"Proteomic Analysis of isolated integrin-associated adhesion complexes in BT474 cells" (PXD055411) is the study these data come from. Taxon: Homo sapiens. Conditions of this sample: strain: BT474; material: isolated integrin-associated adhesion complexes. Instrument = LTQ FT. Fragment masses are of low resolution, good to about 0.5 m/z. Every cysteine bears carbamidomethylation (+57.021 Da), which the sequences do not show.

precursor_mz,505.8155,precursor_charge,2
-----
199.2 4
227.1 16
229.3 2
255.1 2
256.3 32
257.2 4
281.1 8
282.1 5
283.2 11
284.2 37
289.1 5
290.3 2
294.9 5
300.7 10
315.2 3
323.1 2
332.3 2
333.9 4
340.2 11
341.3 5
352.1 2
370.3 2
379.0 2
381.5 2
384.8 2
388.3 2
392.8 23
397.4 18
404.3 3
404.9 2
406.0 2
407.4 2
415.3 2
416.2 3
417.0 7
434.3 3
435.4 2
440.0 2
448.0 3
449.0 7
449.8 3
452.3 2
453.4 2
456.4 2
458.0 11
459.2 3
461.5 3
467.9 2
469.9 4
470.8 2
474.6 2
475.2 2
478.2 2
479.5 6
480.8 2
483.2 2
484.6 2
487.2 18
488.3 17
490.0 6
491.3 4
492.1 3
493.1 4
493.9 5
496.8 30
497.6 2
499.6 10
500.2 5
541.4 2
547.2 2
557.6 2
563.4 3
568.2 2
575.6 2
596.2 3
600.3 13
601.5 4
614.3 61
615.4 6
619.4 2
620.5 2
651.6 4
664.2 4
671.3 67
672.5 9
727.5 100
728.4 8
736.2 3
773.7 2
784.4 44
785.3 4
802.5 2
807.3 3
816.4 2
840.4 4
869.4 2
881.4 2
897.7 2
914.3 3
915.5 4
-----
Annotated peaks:
614.3,y6
727.5,y7
897.7,y9
284.2,b3
397.4,b4
256.3,a3
496.8,precursor-H2O 2+
615.4,y6 M+1
728.4,y7 M+1
Call: LGLLGLPAP[Oxidation]K[Oxidation] (about even) / LGLLGLP[Oxidation]APK[Oxidation] (less likely) / LAVIPWGVR (less likely)
Observed mass: 1009.616 Da